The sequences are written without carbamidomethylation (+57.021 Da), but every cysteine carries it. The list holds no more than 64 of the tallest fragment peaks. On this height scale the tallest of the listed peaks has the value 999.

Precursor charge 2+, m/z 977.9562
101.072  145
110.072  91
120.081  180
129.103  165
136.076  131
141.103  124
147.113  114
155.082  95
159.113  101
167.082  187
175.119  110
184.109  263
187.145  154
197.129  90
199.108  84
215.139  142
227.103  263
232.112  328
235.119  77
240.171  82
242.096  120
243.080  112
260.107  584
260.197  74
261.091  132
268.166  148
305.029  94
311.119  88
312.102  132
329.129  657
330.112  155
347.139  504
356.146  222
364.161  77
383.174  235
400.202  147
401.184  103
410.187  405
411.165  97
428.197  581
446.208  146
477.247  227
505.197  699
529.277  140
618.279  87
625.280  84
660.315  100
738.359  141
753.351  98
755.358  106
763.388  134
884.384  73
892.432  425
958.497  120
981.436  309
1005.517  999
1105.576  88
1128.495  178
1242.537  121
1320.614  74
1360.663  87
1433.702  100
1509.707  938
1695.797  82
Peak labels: 1509.707 (y13) | 505.197 (y4) | 329.129 (b3-H2O) | 260.107 (b2) | 428.197 (b4-H2O) | 347.139 (b3) | 232.112 (a2) | 981.436 (y8) | 227.103 (int(PE)) | 477.247 (int(PHEI)) | 356.146 (int(PEE)) | 120.081 (Imm-F) | 330.112 (b3-NH3) | 268.166 (int(PGI)) | 446.208 (b4) | 101.072 (a1) | 529.277 (int(PGIFN)) | 261.091 (y2-H2O) | 1242.537 (y10) | 242.096 (b2-H2O) | 243.080 (b2-NH3) | 755.358 (y13^2) | 660.315 (b12-H2O^2) | 1433.702 (b13-NH3) | 155.082 (int(PG)) | 110.072 (Imm-H) | 197.129 (int(VP)) | 618.279 (y5) | 199.108 (int(PE-CO)) | 1695.797 (y15) | 364.161 (int(PHE)) | 235.119 (int(PH)) | 1320.614 (b12-NH3) | 884.384 (y7)
ID: QMSVPGIFNPHEIPEEM
How sure: 0.98
PTMs: none
Monoisotopic mass: 1953.8965 Da
Precursor mass error: +0.7 ppm
Cleavages seen: 8 of 16
Observed mass: 1953.898 Da

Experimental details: Derived from Homo sapiens. The sample: material: bladder tissue; method: LC-MS/MS, Q Exactive HF. Method used for fragmentation: HCD.